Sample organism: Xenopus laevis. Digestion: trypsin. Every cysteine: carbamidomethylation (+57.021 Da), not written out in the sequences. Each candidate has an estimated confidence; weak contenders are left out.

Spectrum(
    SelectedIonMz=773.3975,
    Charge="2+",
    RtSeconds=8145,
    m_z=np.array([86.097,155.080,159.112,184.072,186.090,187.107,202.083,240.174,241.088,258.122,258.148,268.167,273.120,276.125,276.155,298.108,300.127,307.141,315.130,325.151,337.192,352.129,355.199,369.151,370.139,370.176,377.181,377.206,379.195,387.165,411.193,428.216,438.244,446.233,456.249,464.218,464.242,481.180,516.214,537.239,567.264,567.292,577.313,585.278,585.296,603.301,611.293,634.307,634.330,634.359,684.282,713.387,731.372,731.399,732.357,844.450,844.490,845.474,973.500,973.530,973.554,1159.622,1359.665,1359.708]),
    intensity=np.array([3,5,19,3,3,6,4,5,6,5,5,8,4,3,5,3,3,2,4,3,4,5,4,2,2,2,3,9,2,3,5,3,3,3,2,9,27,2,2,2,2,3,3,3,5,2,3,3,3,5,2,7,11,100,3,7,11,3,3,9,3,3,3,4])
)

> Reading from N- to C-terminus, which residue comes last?
That is lysine (K).

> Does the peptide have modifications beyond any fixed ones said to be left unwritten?
No.

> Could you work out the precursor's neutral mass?
Applying (m/z − 1.00728) × 2 yields 1544.780 Da.

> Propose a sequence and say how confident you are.
SVGGSGQELPGISTEK, probability 99%

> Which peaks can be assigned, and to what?
276.155 is y2, 377.206 is y3, 464.242 is y4, 577.313 is y5, 634.330 is y6, 731.399 is y7, 844.490 is y8, 973.530 is y9, 1359.665 is y14, 187.107 is b2, 258.148 is y2-H2O, 446.233 is y4-H2O, 713.387 is y7-H2O, 370.176 is b5-H2O, 684.282 is b8-H2O, 159.112 is a2, 155.080 is PG internal, 184.072 is GGS-H2O internal, 186.090 is GQ internal, 202.083 is GGS internal, 268.167 is LPG internal, 273.120 is SGQ internal, 315.130 is GQE internal, 355.199 is PGIS internal, 428.216 is GQEL internal, 456.249 is PGIST internal, 585.296 is PGISTE internal, 86.097 is Imm-L/I

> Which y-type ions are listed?
y2, y3, y4, y5, y6, y7, y8, y9 and y14.

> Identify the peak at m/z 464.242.
The peak at m/z 464.242 comes from y4, that is, the last 4 residues (STEK), charge 1+.

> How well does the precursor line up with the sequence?
The calculated m/z comes out at 773.3914, for an error of +7.9 ppm.